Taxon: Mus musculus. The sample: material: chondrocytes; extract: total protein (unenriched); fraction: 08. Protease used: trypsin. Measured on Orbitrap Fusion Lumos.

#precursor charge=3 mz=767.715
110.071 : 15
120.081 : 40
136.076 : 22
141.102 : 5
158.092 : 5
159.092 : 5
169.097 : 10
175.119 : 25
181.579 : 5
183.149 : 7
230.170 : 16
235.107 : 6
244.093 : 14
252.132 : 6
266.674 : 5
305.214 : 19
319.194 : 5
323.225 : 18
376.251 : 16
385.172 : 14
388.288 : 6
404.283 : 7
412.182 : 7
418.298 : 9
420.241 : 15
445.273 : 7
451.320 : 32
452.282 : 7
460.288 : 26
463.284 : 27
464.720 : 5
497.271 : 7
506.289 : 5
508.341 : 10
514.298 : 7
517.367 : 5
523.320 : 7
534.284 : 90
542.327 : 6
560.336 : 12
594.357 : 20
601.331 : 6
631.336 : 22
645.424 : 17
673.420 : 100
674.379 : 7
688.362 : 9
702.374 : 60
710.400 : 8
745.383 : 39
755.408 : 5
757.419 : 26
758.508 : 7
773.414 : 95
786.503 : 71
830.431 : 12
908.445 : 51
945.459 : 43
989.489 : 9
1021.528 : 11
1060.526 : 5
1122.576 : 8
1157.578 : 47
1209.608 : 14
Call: [TMTpro]-DNPAQDFSTLYGSSPLER (99%)
Modifications: a TMTpro tag on the N-terminus | Theoretical neutral mass: 2300.1245 Da | Share of listed intensity explained: 42% | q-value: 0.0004 | Protein match: Mediator of RNA polymerase II transcription subunit 1 (Med1, Q925J9) | Protein positions: 651-668 | Organism: Mus musculus | Order not shown by the fragments: P15-E17
Peak identities: 534.28 is b2; 702.37 is b4; 908.45 is y8; 945.46 is b6; 120.08 is imm(F); 745.38 is y7; 175.12 is y1; 631.34 is b3; 136.08 is imm(Y); 305.21 is intact tag; 420.24 is b1; 1209.61 is y11; 830.43 is b5; 1021.53 is y9; 688.36 is y6; 1122.58 is y10; 412.18 is internal PAQD; 514.30 is y4; 497.27 is y4-NH3; 674.38 is a4; 601.33 is y5; 506.29 is a2; 158.09 is y1-NH3